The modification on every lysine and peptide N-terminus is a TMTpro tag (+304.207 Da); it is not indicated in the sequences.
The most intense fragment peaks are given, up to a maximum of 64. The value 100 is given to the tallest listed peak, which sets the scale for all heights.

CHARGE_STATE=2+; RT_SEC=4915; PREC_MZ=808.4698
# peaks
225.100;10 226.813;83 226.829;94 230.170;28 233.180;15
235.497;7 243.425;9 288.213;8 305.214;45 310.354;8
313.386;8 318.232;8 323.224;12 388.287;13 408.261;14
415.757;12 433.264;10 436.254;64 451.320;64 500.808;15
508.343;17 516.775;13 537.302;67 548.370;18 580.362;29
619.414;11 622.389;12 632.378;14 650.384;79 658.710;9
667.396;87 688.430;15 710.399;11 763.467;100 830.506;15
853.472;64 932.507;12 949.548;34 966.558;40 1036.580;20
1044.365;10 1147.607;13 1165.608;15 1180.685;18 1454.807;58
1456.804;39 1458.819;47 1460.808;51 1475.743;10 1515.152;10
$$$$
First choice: MTILWSEK
Reliability: 99%
Other possibilities: n/a
Formula: C62[13C]14H124N12[15N]4O19S
Precursor mass error: -3.1 ppm
Share of listed intensity explained: 52%
Backbone bonds with an ion: 7 of 7
Measured neutral mass: 1614.925 Da
Residues the ladder does not order: none
Peaks accounted for:
* 763.47 = b4
* 667.40 = y3
* 650.38 = b3
* 537.30 = b2
* 436.25 = b1
* 853.47 = y4
* 451.32 = y1
* 305.21 = tag ion
* 966.56 = y5
* 949.55 = b5
* 580.36 = y2
* 1036.58 = b6
* 1180.69 = y7
* 408.26 = a1
* 632.38 = b3-H2O
* 1147.61 = b7-H2O
* 622.39 = a3

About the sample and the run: Proteins were subjected to digestion with trypsin. What were the spectra measured on? Orbitrap Fusion Lumos.